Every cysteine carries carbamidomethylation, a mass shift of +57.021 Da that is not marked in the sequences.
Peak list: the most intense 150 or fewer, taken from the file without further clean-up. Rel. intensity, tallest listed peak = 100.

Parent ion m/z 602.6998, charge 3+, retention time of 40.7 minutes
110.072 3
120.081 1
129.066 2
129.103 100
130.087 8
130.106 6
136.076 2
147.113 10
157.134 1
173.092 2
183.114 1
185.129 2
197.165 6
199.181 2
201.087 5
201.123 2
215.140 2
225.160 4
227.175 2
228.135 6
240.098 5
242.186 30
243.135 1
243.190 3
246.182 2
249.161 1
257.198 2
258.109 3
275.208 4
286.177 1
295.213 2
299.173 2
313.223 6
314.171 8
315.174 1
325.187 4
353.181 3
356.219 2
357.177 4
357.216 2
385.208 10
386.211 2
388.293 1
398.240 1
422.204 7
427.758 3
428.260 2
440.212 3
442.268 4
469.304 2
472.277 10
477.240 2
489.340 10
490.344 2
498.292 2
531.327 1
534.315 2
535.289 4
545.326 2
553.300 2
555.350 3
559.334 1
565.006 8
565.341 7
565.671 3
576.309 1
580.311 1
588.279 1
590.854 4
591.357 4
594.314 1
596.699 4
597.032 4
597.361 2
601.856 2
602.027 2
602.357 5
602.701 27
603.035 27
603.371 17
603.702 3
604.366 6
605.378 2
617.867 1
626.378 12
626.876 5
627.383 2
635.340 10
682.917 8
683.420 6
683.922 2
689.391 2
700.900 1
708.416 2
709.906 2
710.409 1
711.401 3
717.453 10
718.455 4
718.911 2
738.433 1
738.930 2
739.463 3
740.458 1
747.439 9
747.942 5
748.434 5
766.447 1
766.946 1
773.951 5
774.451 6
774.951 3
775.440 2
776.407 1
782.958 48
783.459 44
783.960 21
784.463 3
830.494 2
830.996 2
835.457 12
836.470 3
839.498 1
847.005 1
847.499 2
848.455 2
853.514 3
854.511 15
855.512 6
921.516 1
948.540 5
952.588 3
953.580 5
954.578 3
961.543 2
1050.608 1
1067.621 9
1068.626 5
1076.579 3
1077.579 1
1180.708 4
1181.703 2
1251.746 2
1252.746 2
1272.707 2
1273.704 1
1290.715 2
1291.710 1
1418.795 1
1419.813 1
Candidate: LKAEIAINVHLDTLKK, probability 99%
Mods: none | Chemical formula: C82H144N22O23 | Mass error: +0.1 ppm | Intensity explained: 77% | Cleavages seen: 15 of 15 | Neutral mass: 1805.078 Da | Stretches of unproven order: none
Peak annotations: 110.072 Imm-H | 129.103 y1-H2O | 130.087 y1-NH3 | 130.106 y1-H2O 13C | 147.113 y1 | 157.134 internal IA-CO | 173.092 internal AE-CO | 185.129 internal IA | 201.087 internal AE | 215.140 internal TL | 225.160 b2-NH3 | 228.135 internal IN | 242.186 b2 | 243.135 internal EI | 243.190 b2 13C | 257.198 y2-H2O | 275.208 y2 | 295.213 b3-H2O | 299.173 internal AIN | 313.223 b3 | 314.171 internal AEI | 315.174 internal AEI 13C | 385.208 internal AEIA | 386.211 internal AEIA 13C | 388.293 y3 | 398.240 internal AINV | 427.758 y7(2+) | 428.260 y7(2+) 13C | 442.268 b4 | 489.340 y4 | 490.344 y4 13C | 534.315 y9(2+) | 545.326 b10(2+) | 555.350 b5 | 565.006 y15(3+) | 565.341 y15(3+) 13C | 565.671 y15(3+) 13C2 | 590.854 y10(2+) | 591.357 y10(2+) 13C | 596.699 precursor-H2O(3+) | 597.032 precursor-H2O(3+) 13C | 597.361 precursor-H2O(3+) 13C2 | 602.701 precursor(3+) | 603.035 precursor(3+) 13C | 603.371 precursor(3+) 13C2 | 603.702 precursor(3+) 13C3 | 604.366 y5 | 617.867 y11-NH3(2+) | 682.917 y12(2+) | 683.420 y12(2+) 13C | 683.922 y12(2+) 13C2 | 700.900 b13-H2O(2+) | 709.906 b13(2+) | 710.409 b13(2+) 13C | 717.453 y6 | 718.455 y6 13C | 738.433 y13-H2O(2+) | 738.930 y13-NH3(2+) | 747.439 y13(2+) | 747.942 y13(2+) 13C | 766.447 b14(2+) | 766.946 b14(2+) 13C | 773.951 y14-H2O(2+) | 774.451 y14-NH3(2+) | 774.951 y14-NH3(2+) 13C | 782.958 y14(2+) | 783.459 y14(2+) 13C | 783.960 y14(2+) 13C2 | 784.463 y14(2+) 13C3 | 830.494 b15(2+) | 830.996 b15(2+) 13C | 847.005 y15(2+) | 847.499 y15(2+) 13C | 853.514 b8 | 854.511 y7 | 855.512 y7 13C | 952.588 b9 | 953.580 y8 | 954.578 y8 13C | 1067.621 y9 | 1068.626 y9 13C | 1180.708 y10 | 1181.703 y10 13C | 1251.746 y11 | 1252.746 y11 13C | 1418.795 b13

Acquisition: Origin (species): Homo sapiens. Proteolysis was carried out with trypsin. The fragmentation method was HCD.